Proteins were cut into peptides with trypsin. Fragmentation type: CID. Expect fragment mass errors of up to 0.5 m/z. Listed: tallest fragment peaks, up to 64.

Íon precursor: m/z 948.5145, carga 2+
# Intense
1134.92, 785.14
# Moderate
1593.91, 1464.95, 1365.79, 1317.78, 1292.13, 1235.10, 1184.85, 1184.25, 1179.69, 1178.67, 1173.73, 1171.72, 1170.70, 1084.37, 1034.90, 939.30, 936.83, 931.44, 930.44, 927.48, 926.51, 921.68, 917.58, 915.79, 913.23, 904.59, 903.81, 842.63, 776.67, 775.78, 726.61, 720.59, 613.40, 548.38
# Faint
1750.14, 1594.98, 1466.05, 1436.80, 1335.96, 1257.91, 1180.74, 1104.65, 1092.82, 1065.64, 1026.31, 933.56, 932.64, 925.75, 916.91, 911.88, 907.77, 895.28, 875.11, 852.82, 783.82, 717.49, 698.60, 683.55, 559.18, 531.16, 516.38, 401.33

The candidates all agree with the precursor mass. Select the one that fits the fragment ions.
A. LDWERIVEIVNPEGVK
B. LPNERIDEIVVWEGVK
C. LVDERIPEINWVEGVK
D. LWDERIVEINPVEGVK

C.

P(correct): 0.99
Fragment assignments:
613.40  b5
683.55  b11²⁺
698.60  a6
717.49  y6
720.59  y12²⁺
726.61  b6
785.14  y13²⁺
842.63  y14²⁺
926.51  y8-H2O
927.48  y8-NH3
1065.64  b9
1170.70  y10
1171.72  y10 iso1
1179.69  b10
1180.74  b10 iso1
1365.79  b11
1436.80  a12
1464.95  b12
1466.05  b12 iso1
1593.91  b13
1594.98  b13 iso1
1750.14  b15